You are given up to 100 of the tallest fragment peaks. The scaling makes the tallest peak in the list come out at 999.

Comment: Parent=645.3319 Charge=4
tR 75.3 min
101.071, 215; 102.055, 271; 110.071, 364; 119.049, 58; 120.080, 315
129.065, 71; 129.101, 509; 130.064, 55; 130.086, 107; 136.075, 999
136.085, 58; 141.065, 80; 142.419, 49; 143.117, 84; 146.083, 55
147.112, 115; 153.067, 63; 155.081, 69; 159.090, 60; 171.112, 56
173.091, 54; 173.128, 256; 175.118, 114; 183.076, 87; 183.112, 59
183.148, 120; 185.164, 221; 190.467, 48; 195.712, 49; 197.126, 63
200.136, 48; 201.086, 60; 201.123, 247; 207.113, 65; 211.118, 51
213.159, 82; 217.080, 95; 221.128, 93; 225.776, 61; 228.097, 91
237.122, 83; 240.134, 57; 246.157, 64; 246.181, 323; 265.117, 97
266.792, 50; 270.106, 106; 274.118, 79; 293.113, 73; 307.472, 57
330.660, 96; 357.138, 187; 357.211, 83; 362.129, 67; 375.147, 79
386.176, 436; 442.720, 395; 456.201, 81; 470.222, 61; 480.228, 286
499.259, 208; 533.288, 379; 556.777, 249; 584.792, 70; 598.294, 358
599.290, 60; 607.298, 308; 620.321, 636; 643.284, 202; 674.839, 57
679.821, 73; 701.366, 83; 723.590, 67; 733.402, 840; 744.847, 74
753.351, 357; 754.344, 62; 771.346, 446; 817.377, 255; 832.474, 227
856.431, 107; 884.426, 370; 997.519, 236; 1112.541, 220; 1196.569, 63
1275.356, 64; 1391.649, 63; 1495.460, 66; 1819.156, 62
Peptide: ARHDYQILDTYEAGLVLSGTEVK
Assignment confidence: near certain, 99%
Close rivals: n/a
Modified residues: none; Monoisotopic mass: 2577.3075 Da; Precursor error: -3.5 ppm; Protein match: SsrA-binding protein (smpB, Q9L1S9); Protein positions: 16-38; Taxon: Streptomyces coelicolor; Neutral mass: 2577.298 Da; Residues whose order the peaks leave open: A1-D4, Y11-E12, A13-G14, G19-E21
Identified fragments: [(147.112, "y1 +K"), (246.181, "y2 +V"), (533.288, "y5 +GTE"), (620.321, "y6 +S"), (733.402, "y7 +L"), (832.474, "y8 +V"), (480.228, "b4"), (643.284, "b5 +Y"), (771.346, "b6 +Q"), (386.176, "b6^2+"), (884.426, "b7 +I"), (442.720, "b7^2+"), (997.519, "b8 +L"), (499.259, "b8^2+"), (1112.541, "b9 +D"), (556.777, "b9^2+"), (607.298, "b10^2+ +T"), (753.351, "b12^2+ +YE"), (817.377, "b14^2+ +AG"), (129.101, "y1-H2O"), (130.086, "y1-NH3"), (357.211, "y3-H2O"), (674.839, "y13-NH3^2+"), (211.118, "b2-NH3"), (1196.569, "b10-NH3"), (598.294, "b10-H2O^2+"), (679.821, "b11-H2O^2+"), (744.847, "b12-NH3^2+"), (856.431, "a7"), (129.065, "internal AG"), (143.117, "internal GL-CO"), (171.112, "internal GL"), (173.091, "internal EA-CO"), (173.128, "internal LS-CO"), (183.076, "internal EA-H2O"), (183.112, "internal LS-H2O"), (185.164, "internal LV-CO"), (201.086, "internal EA"), (201.123, "internal LS"), (213.159, "internal LV"), (217.080, "internal DT"), (237.122, "internal TY-CO"), (265.117, "internal TY"), (293.113, "internal YE"), (375.147, "internal SGTE"), (101.071, "Imm-Q"), (102.055, "Imm-E"), (110.071, "Imm-H"), (136.075, "Imm-Y")]

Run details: Species of origin: Streptomyces coelicolor A3(2). Proteolysis was carried out with trypsin. Fragment spectra were generated by HCD and measured on Q Exactive.